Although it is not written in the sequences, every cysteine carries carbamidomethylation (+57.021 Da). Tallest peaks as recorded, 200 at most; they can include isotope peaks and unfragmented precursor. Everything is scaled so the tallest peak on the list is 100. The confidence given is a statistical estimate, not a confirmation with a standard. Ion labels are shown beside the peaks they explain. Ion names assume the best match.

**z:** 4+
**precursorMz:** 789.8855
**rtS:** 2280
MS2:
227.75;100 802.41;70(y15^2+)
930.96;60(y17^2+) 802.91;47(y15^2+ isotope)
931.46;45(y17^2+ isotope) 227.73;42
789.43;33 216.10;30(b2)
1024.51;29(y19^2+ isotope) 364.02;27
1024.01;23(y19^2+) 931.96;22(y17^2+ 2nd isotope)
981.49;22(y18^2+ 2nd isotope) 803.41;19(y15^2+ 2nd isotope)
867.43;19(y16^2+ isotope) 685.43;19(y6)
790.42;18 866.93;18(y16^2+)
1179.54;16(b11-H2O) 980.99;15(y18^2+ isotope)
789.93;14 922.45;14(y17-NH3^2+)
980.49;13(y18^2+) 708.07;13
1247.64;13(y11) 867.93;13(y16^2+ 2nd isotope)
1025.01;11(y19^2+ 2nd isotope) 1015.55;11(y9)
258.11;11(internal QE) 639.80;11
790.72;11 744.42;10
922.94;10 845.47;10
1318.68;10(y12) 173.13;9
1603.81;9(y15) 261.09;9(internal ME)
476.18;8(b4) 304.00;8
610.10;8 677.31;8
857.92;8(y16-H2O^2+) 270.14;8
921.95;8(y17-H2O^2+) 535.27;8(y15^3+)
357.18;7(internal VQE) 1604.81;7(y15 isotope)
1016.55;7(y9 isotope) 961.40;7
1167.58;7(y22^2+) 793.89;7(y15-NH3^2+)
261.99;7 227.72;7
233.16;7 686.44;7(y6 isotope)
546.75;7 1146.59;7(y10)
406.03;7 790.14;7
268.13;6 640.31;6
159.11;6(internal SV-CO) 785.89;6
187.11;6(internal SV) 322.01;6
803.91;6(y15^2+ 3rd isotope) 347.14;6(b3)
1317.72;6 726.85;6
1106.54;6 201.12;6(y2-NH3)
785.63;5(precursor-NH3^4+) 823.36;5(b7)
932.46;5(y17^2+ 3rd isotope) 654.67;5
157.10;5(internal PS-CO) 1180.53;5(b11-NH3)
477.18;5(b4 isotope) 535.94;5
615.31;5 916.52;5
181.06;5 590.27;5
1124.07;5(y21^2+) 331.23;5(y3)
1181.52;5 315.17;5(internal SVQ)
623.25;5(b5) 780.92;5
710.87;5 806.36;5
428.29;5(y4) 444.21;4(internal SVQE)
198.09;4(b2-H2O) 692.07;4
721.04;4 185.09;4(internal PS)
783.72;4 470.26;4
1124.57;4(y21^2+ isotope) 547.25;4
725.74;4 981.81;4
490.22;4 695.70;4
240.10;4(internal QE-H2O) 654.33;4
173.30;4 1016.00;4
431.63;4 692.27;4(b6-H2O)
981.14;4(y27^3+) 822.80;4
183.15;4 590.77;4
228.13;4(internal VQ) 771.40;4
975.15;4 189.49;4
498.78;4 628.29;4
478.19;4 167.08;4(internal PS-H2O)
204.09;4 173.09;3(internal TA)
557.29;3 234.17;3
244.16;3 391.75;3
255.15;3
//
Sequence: SQMEFSISSLSVQEPSTATMTNDTRPLAK
Probability correct: 0.99
Modified residues: none | Error: +0.4 ppm | Matched intensity: 57% | Bonds covered: 18 of 28 | Residues whose order the peaks leave open: S1-Q2, S6-I7, S9-L10, P15-T17, T21-D23, T24-R25, L27-K29
Another precursor seems to contribute: IGQGASGTVYTAMDVATGQEVAIK/3 at m/z 789.73, with 744.42 is y7, 771.40 is b9, 845.47 is y8, 1106.54 is b12

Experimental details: The proteins underwent trypsin digestion. Fragmentation: HCD.